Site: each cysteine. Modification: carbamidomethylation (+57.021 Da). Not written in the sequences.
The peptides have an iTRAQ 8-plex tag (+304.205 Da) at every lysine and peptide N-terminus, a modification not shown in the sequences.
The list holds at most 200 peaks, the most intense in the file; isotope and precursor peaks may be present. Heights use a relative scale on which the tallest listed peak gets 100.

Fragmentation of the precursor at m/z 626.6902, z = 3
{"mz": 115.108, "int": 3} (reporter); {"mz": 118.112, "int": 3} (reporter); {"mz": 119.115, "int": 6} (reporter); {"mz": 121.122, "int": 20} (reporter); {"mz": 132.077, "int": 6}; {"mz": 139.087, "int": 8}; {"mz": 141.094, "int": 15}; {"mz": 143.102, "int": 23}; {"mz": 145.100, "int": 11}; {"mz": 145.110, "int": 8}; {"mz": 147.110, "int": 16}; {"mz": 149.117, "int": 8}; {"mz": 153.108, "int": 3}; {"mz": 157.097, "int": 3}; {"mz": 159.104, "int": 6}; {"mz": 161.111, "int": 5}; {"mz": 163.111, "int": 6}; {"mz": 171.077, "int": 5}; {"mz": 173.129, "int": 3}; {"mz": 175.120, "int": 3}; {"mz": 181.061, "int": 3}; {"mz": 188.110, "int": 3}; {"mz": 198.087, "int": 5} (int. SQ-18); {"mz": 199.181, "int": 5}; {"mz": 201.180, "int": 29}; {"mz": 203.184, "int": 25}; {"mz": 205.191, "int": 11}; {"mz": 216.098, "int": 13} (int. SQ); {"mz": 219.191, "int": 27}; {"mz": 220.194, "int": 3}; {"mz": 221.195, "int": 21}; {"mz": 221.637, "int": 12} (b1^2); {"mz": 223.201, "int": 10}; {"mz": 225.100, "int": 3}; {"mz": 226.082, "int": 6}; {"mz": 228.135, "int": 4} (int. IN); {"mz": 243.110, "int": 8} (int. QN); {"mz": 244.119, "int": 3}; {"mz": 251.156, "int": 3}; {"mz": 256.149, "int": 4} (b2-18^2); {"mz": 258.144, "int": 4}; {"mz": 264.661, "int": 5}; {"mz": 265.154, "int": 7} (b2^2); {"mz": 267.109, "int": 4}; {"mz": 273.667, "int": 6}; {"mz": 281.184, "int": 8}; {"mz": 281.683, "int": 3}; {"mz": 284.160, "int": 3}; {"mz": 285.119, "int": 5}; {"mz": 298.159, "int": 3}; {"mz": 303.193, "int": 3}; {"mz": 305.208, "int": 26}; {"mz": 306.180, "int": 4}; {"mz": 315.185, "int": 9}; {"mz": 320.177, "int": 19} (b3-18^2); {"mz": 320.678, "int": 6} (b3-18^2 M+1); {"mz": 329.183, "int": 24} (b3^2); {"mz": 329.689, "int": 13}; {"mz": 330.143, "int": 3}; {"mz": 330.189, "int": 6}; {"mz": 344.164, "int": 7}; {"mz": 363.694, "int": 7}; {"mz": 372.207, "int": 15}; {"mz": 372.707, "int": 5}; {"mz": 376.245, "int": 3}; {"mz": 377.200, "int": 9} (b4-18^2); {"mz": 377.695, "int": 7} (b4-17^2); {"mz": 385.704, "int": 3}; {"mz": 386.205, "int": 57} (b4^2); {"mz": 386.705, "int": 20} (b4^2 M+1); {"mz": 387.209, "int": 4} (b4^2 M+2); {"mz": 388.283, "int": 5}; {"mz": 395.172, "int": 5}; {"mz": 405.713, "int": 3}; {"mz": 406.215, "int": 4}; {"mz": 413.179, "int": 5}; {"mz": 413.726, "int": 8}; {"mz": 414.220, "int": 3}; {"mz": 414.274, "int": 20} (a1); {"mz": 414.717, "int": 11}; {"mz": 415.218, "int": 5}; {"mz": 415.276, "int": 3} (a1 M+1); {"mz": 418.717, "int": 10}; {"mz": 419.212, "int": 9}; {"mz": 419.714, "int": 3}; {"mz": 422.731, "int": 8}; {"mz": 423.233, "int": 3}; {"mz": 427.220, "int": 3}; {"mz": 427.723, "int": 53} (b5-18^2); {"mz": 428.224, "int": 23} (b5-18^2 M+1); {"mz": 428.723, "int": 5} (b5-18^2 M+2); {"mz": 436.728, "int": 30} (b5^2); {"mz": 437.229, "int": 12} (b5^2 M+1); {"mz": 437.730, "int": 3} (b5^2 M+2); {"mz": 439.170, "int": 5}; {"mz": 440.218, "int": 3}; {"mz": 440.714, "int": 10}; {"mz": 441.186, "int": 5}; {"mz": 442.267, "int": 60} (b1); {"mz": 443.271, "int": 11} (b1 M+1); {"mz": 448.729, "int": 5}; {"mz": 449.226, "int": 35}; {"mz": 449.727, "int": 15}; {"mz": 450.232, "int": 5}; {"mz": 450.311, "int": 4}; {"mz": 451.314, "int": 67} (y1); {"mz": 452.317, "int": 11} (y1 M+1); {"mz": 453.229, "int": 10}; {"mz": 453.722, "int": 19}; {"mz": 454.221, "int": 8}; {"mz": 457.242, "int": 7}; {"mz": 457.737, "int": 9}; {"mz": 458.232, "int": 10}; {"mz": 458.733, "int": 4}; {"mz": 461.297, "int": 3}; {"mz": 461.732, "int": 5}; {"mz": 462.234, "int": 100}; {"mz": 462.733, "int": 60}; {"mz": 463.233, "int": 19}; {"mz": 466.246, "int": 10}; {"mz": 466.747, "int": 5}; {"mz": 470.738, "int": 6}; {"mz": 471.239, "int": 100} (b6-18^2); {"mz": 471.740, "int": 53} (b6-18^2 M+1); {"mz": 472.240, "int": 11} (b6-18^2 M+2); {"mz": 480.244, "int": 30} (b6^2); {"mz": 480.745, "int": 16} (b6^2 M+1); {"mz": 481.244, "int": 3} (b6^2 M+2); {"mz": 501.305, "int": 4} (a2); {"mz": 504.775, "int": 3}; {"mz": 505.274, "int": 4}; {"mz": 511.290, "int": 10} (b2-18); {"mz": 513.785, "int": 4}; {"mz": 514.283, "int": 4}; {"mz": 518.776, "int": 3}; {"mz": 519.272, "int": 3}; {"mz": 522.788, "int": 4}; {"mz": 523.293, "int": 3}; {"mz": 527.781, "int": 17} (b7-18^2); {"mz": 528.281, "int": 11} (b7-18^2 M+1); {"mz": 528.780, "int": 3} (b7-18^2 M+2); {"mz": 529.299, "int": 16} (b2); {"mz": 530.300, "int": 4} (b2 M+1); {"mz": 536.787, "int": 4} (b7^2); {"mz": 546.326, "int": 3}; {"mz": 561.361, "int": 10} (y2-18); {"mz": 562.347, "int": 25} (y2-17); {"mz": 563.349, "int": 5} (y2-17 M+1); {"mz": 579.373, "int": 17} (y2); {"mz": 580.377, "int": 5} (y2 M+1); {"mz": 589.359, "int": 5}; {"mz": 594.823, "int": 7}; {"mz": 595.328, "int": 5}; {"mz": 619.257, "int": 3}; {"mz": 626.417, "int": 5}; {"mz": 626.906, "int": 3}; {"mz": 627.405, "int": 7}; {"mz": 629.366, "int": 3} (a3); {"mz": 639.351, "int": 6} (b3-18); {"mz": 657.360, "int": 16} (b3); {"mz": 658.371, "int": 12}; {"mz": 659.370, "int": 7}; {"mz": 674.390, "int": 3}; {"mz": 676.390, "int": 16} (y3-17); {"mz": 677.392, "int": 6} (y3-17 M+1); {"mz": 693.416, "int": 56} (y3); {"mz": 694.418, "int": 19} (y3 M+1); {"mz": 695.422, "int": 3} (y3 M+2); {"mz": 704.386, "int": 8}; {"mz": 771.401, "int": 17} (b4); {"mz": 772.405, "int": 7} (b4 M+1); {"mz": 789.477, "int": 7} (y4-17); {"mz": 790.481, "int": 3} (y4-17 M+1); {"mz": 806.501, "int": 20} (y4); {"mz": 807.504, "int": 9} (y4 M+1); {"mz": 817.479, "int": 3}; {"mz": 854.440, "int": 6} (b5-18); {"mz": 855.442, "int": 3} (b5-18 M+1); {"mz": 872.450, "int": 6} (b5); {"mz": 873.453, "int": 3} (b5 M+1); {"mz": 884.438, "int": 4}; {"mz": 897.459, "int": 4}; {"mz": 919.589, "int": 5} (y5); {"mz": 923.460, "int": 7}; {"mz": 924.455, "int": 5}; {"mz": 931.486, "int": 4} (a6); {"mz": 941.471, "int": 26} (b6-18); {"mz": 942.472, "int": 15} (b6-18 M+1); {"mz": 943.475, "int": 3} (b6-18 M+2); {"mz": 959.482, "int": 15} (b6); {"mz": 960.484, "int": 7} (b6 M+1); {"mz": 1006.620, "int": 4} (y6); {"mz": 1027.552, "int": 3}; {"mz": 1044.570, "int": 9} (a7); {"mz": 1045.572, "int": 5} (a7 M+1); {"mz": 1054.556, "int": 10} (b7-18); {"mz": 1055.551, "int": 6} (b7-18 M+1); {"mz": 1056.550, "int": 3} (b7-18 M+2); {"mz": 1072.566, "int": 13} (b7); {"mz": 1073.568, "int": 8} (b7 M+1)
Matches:
- HSQNTSLINQK | 99%
Modified residues: only the fixed ones; Chemical formula: C66[13C]14H136N24[15N]2O25; Cleavages seen: 10 of 10; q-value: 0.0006; Precursor neutral mass: 1877.049 Da; Specificity: one end was not made by the enzyme

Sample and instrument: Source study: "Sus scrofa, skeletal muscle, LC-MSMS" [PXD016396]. Sample species: Sus scrofa domesticus. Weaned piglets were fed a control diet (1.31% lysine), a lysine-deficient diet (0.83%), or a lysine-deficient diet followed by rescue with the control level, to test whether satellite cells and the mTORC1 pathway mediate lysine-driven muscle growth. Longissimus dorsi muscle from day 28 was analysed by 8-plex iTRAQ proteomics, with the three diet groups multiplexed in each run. Sample details: run type: fraction series; strain: Duroc x Landrace x Large White crossbred; material: longissimus dorsi skeletal muscle; multiplexed diets: control (1.31% lysine), lysine deficiency (0.83% lysine), lysine rescue, pooled reference; fraction: 14. Cleaved with trypsin. MS instrument: Orbitrap Fusion | fragmentation: HCD.